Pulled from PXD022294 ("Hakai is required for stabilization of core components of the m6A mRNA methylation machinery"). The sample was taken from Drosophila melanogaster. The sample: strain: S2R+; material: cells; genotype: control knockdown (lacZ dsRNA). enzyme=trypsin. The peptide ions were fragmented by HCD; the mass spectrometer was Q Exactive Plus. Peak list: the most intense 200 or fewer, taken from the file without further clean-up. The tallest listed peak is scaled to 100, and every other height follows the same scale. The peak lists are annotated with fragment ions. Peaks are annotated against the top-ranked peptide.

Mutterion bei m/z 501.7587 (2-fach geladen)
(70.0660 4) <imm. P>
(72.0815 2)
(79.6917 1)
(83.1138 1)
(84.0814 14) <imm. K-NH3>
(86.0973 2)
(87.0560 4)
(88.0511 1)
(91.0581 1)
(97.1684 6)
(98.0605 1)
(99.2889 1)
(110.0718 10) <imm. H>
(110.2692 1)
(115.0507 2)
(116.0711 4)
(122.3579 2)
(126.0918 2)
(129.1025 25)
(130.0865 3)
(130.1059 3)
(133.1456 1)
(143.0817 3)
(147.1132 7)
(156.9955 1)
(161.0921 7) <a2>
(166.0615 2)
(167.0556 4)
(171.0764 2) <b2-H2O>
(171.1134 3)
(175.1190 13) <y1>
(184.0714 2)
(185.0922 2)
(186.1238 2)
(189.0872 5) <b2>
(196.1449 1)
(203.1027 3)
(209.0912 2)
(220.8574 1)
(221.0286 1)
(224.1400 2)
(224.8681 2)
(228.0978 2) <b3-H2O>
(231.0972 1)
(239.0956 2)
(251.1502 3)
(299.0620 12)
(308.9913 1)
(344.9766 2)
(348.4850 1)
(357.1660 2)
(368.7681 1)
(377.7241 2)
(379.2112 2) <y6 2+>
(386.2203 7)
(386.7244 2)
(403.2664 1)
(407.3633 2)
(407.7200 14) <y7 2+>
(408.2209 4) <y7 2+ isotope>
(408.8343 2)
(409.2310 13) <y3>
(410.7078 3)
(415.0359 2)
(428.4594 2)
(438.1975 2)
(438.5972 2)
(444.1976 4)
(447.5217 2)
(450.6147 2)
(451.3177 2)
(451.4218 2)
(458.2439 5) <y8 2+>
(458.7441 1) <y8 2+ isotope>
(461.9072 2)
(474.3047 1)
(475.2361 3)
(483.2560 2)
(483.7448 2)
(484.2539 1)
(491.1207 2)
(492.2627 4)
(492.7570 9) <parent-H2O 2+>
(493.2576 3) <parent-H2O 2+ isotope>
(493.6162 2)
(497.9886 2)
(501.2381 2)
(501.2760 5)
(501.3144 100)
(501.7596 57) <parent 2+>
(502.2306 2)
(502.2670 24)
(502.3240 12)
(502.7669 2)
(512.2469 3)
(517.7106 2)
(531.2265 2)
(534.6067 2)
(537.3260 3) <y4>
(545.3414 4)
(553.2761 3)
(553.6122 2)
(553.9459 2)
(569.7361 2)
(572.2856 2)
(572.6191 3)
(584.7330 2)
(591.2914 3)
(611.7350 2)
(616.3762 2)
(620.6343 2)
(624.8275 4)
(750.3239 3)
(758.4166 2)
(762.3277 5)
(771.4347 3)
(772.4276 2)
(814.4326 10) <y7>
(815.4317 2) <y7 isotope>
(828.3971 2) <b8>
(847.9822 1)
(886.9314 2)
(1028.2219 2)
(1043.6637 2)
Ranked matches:
- STGGYKPHR	firm
Modifications: none | Calculated mass: 1001.5043 Da | Cleavages seen: 6 of 8 | Protein match: Protein argonaute-1 (AGO1, Q32KD4) | Position in protein: 780-788 | Taxon: Drosophila melanogaster | Order not shown by the fragments: G4-Y5, P7-H8